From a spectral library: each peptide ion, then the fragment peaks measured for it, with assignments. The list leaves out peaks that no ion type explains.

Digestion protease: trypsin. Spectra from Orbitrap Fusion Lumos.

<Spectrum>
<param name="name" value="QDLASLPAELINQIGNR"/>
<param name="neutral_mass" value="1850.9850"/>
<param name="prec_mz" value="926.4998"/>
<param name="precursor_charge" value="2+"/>
<peakList>
  <ion mz="175.119" intensity="23" ann="y(1)"/>
  <ion mz="201.123" intensity="18" ann="int SL"/>
  <ion mz="226.082" intensity="33" ann="b(2)-H2O"/>
  <ion mz="227.065" intensity="20" ann="b(2)-NH3"/>
  <ion mz="229.118" intensity="25" ann="int DL"/>
  <ion mz="244.092" intensity="109" ann="b(2)"/>
  <ion mz="298.139" intensity="35" ann="int PAE"/>
  <ion mz="339.166" intensity="36" ann="b(3)-H2O"/>
  <ion mz="340.149" intensity="75" ann="b(3)-NH3"/>
  <ion mz="346.183" intensity="45" ann="y(3)"/>
  <ion mz="357.176" intensity="115" ann="b(3)"/>
  <ion mz="410.205" intensity="29" ann="b(4)-H2O"/>
  <ion mz="411.222" intensity="42" ann="int LPAE"/>
  <ion mz="428.213" intensity="28" ann="b(4)"/>
  <ion mz="459.266" intensity="26" ann="y(4)"/>
  <ion mz="497.232" intensity="42" ann="b(5)-H2O"/>
  <ion mz="515.244" intensity="25" ann="b(5)"/>
  <ion mz="524.308" intensity="18" ann="int PAELI"/>
  <ion mz="587.325" intensity="20" ann="y(5)"/>
  <ion mz="610.317" intensity="19" ann="b(6)-H2O"/>
  <ion mz="701.366" intensity="66" ann="y(6)"/>
  <ion mz="814.450" intensity="53" ann="y(7)"/>
  <ion mz="1056.580" intensity="44" ann="y(9)"/>
  <ion mz="1127.614" intensity="48" ann="y(10)"/>
  <ion mz="1224.666" intensity="999" ann="y(11)"/>
  <ion mz="1337.748" intensity="94" ann="y(12)"/>
  <ion mz="1424.781" intensity="108" ann="y(13)"/>
  <ion mz="1495.826" intensity="29" ann="y(14)"/>
</peakList>
</Spectrum>
Match probability: 99%

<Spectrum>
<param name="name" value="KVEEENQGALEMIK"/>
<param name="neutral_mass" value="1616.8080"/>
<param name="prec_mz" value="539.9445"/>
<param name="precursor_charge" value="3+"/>
<peakList>
  <ion mz="102.055" intensity="157" ann="Imm-E"/>
  <ion mz="129.102" intensity="518" ann="y(1)-H2O"/>
  <ion mz="130.086" intensity="140" ann="y(1)-NH3"/>
  <ion mz="147.113" intensity="283" ann="y(1)"/>
  <ion mz="260.197" intensity="196" ann="y(2)"/>
  <ion mz="355.123" intensity="248" ann="int EEN-H2O"/>
  <ion mz="357.212" intensity="198" ann="b(3)"/>
  <ion mz="373.135" intensity="401" ann="int EEN"/>
  <ion mz="391.237" intensity="315" ann="y(3)"/>
  <ion mz="486.255" intensity="224" ann="b(4)"/>
  <ion mz="520.280" intensity="446" ann="y(4)"/>
  <ion mz="597.285" intensity="153" ann="b(5)-H2O"/>
  <ion mz="615.296" intensity="408" ann="b(5)"/>
  <ion mz="633.362" intensity="858" ann="y(5)"/>
  <ion mz="704.401" intensity="349" ann="y(6)"/>
  <ion mz="712.315" intensity="199" ann="b(6)-NH3"/>
  <ion mz="729.340" intensity="351" ann="b(6)"/>
  <ion mz="761.421" intensity="999" ann="y(7)"/>
  <ion mz="872.457" intensity="157" ann="y(8)-NH3"/>
  <ion mz="897.394" intensity="216" ann="b(8)-NH3"/>
</peakList>
</Spectrum>
Match probability: 99%

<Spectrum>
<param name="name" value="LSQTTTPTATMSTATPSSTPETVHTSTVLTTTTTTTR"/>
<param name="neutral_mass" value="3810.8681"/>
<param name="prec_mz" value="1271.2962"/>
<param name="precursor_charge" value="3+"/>
<peakList>
  <ion mz="101.071" intensity="300" ann="Imm-Q"/>
  <ion mz="185.092" intensity="213" ann="int PS"/>
  <ion mz="216.097" intensity="211" ann="int SQ"/>
  <ion mz="286.140" intensity="178" ann="int TPS"/>
  <ion mz="371.193" intensity="262" ann="int TPTA"/>
  <ion mz="412.219" intensity="200" ann="b(4)-H2O"/>
  <ion mz="430.228" intensity="237" ann="b(4)"/>
  <ion mz="513.266" intensity="214" ann="b(5)-H2O"/>
  <ion mz="614.314" intensity="343" ann="b(6)-H2O"/>
  <ion mz="680.352" intensity="191" ann="y(6)"/>
  <ion mz="781.396" intensity="358" ann="y(7)"/>
  <ion mz="882.451" intensity="559" ann="y(8)"/>
  <ion mz="995.537" intensity="699" ann="y(9)"/>
  <ion mz="1094.602" intensity="281" ann="y(10)"/>
  <ion mz="1160.095" intensity="437" ann="y(22)^2+"/>
  <ion mz="1160.587" intensity="744" ann="y(22)^2+ iso1"/>
  <ion mz="1195.656" intensity="258" ann="y(11)"/>
  <ion mz="1282.683" intensity="667" ann="y(12)"/>
  <ion mz="1383.729" intensity="753" ann="y(13)"/>
  <ion mz="1520.788" intensity="972" ann="y(14)"/>
  <ion mz="1619.844" intensity="195" ann="y(15)"/>
  <ion mz="1947.000" intensity="931" ann="y(18)"/>
  <ion mz="2048.034" intensity="178" ann="y(19)"/>
  <ion mz="2302.148" intensity="363" ann="y(22)-NH3"/>
  <ion mz="2420.208" intensity="466" ann="y(23)"/>
  <ion mz="2491.260" intensity="287" ann="y(24)"/>
  <ion mz="2679.319" intensity="369" ann="y(26)"/>
  <ion mz="2810.355" intensity="208" ann="y(27)"/>
  <ion mz="3162.545" intensity="276" ann="y(31)-H2O"/>
  <ion mz="3180.547" intensity="999" ann="y(31)"/>
</peakList>
</Spectrum>
Match probability: 99%

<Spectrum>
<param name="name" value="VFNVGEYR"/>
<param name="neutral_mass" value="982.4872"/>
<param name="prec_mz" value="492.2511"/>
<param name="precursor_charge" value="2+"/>
<peakList>
  <ion mz="120.081" intensity="464" ann="Imm-F"/>
  <ion mz="136.075" intensity="36" ann="Imm-Y"/>
  <ion mz="158.092" intensity="20" ann="y(1)-NH3"/>
  <ion mz="175.119" intensity="84" ann="y(1)"/>
  <ion mz="186.123" intensity="65" ann="int NV-CO"/>
  <ion mz="214.119" intensity="32" ann="int NV"/>
  <ion mz="219.149" intensity="459" ann="a(2)"/>
  <ion mz="247.144" intensity="146" ann="b(2)"/>
  <ion mz="262.119" intensity="115" ann="int FN"/>
  <ion mz="321.155" intensity="71" ann="y(2)-NH3"/>
  <ion mz="338.182" intensity="268" ann="y(2)"/>
  <ion mz="361.187" intensity="129" ann="b(3)"/>
  <ion mz="400.181" intensity="23" ann="int NVGE"/>
  <ion mz="467.222" intensity="33" ann="y(3)"/>
  <ion mz="507.219" intensity="40" ann="y(4)-NH3"/>
  <ion mz="524.246" intensity="487" ann="y(4)"/>
  <ion mz="606.289" intensity="12" ann="y(5)-NH3"/>
  <ion mz="623.314" intensity="304" ann="y(5)"/>
  <ion mz="720.330" intensity="169" ann="y(6)-NH3"/>
  <ion mz="737.357" intensity="999" ann="y(6)"/>
  <ion mz="867.399" intensity="94" ann="y(7)-NH3"/>
  <ion mz="884.425" intensity="306" ann="y(7)"/>
</peakList>
</Spectrum>
Match probability: 99%

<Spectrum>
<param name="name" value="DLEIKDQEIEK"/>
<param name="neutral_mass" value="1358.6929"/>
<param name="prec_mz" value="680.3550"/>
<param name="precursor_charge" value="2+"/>
<peakList>
  <ion mz="102.054" intensity="111" ann="Imm-E"/>
  <ion mz="129.102" intensity="439" ann="y(1)-H2O"/>
  <ion mz="130.086" intensity="115" ann="y(1)-NH3"/>
  <ion mz="147.112" intensity="266" ann="y(1)"/>
  <ion mz="201.123" intensity="830" ann="a(2)"/>
  <ion mz="229.118" intensity="490" ann="b(2)"/>
  <ion mz="258.144" intensity="239" ann="y(2)-H2O"/>
  <ion mz="276.155" intensity="113" ann="y(2)"/>
  <ion mz="358.159" intensity="503" ann="b(3)"/>
  <ion mz="373.137" intensity="107" ann="int DQE"/>
  <ion mz="389.237" intensity="88" ann="y(3)"/>
  <ion mz="646.342" intensity="163" ann="y(5)"/>
  <ion mz="743.352" intensity="93" ann="y(6)-H2O"/>
  <ion mz="761.365" intensity="451" ann="y(6)"/>
  <ion mz="842.421" intensity="148" ann="b(7)"/>
  <ion mz="889.461" intensity="782" ann="y(7)"/>
  <ion mz="971.459" intensity="82" ann="b(8)"/>
  <ion mz="1002.542" intensity="575" ann="y(8)"/>
  <ion mz="1113.575" intensity="261" ann="y(9)-H2O"/>
  <ion mz="1131.586" intensity="167" ann="y(9)"/>
  <ion mz="1244.673" intensity="150" ann="y(10)"/>
  <ion mz="1359.693" intensity="999" ann="precursor"/>
</peakList>
</Spectrum>
Match probability: 99%

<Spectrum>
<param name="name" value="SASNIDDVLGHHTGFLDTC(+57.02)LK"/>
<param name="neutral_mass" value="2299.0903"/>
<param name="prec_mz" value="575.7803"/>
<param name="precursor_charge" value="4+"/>
<peakList>
  <ion mz="110.071" intensity="124" ann="Imm-H"/>
  <ion mz="120.080" intensity="115" ann="Imm-F"/>
  <ion mz="129.102" intensity="132" ann="y(1)-H2O"/>
  <ion mz="131.081" intensity="999" ann="a(2)"/>
  <ion mz="147.112" intensity="89" ann="y(1)"/>
  <ion mz="159.076" intensity="377" ann="b(2)"/>
  <ion mz="202.082" intensity="482" ann="int SN"/>
  <ion mz="260.196" intensity="109" ann="y(2)"/>
  <ion mz="521.277" intensity="296" ann="y(4)"/>
  <ion mz="636.299" intensity="432" ann="y(5)"/>
  <ion mz="749.385" intensity="119" ann="y(6)"/>
  <ion mz="896.458" intensity="94" ann="y(7)"/>
  <ion mz="905.936" intensity="104" ann="y(16)-NH3^2+"/>
  <ion mz="914.448" intensity="297" ann="y(16)^2+"/>
  <ion mz="953.477" intensity="227" ann="y(8)"/>
  <ion mz="1054.514" intensity="303" ann="y(9)"/>
  <ion mz="1173.573" intensity="152" ann="y(10)-H2O"/>
  <ion mz="1191.576" intensity="295" ann="y(10)"/>
  <ion mz="1328.631" intensity="149" ann="y(11)"/>
  <ion mz="1367.650" intensity="183" ann="y(12)-H2O"/>
  <ion mz="1385.654" intensity="401" ann="y(12)"/>
  <ion mz="1498.748" intensity="525" ann="y(13)"/>
  <ion mz="1597.809" intensity="300" ann="y(14)"/>
  <ion mz="1712.836" intensity="365" ann="y(15)"/>
  <ion mz="1940.938" intensity="261" ann="y(17)"/>
</peakList>
</Spectrum>
Match probability: 99%